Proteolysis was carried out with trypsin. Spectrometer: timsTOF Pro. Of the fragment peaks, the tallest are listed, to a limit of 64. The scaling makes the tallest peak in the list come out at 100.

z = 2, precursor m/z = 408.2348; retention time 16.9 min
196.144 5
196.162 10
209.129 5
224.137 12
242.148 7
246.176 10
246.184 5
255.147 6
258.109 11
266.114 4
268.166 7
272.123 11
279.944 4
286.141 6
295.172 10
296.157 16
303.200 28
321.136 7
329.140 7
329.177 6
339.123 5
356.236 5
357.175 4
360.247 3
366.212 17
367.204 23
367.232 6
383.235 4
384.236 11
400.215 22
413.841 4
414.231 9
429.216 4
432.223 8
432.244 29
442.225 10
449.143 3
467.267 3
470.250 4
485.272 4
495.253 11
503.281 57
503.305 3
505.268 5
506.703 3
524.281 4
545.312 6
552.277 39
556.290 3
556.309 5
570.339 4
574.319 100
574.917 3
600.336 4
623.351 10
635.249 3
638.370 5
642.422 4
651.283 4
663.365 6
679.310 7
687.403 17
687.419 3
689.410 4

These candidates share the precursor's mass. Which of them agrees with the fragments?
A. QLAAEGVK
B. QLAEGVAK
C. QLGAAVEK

A, QLAAEGVK.

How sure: 99%
Assignments:
574.319 → y6
503.281 → y5
552.277 → b6-H2O
432.244 → y4
303.200 → y3
687.403 → y7
366.212 → b4-H2O
296.157 → b3-NH3
224.137 → b2-H2O
258.109 → internal-AEG
272.123 → internal-AAE
495.253 → b5-H2O
295.172 → b3-H2O
414.231 → y4-H2O
242.148 → b2
286.141 → internal-EGV
556.309 → y6-H2O
246.184 → y2
357.175 → internal-AEGV
485.272 → y5-H2O